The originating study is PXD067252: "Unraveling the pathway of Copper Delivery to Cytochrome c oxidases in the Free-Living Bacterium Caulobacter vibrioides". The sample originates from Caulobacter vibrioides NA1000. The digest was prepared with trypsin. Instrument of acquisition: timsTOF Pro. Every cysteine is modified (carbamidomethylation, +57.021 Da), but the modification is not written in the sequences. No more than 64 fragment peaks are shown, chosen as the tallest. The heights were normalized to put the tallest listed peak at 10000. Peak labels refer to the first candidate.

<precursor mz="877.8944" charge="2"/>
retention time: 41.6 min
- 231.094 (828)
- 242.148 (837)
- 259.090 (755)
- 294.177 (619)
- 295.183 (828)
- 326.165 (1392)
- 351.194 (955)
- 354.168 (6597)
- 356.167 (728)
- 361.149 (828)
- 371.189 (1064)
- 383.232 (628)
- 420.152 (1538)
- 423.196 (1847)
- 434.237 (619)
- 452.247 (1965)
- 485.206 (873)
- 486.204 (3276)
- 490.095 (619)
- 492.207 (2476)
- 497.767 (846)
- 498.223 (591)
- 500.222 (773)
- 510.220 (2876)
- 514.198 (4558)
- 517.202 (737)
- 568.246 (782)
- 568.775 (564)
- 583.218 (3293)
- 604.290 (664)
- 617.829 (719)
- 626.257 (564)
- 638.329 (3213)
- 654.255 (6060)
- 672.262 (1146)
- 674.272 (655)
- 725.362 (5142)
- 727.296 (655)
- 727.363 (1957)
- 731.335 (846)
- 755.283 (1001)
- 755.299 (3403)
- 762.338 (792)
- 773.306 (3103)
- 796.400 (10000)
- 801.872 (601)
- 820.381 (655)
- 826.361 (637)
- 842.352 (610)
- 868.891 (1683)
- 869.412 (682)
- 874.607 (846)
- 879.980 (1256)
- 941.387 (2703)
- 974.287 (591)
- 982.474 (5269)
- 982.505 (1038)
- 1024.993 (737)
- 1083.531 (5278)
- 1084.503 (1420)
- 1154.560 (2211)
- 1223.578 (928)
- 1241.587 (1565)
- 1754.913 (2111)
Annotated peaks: {"294.177": "y2", "452.247": "y4", "638.329": "y5", "725.362": "y6", "796.400": "y7", "982.474": "y8", "1083.531": "y9", "1154.560": "y10", "1241.587": "y11", "354.168": "b3", "514.198": "b4", "672.262": "b6", "773.306": "b7", "434.237": "y4-18", "568.775": "y10-18^2", "1223.578": "y11-18", "583.218": "b5-18", "654.255": "b6-18", "755.299": "b7-18", "941.387": "b8-18", "326.165": "a3", "486.204": "a4", "868.891": "parent-18^2", "420.152": "int CSAT"}
Ranking: {"(pyro)-EEICSATWASWTGFK": "75%"}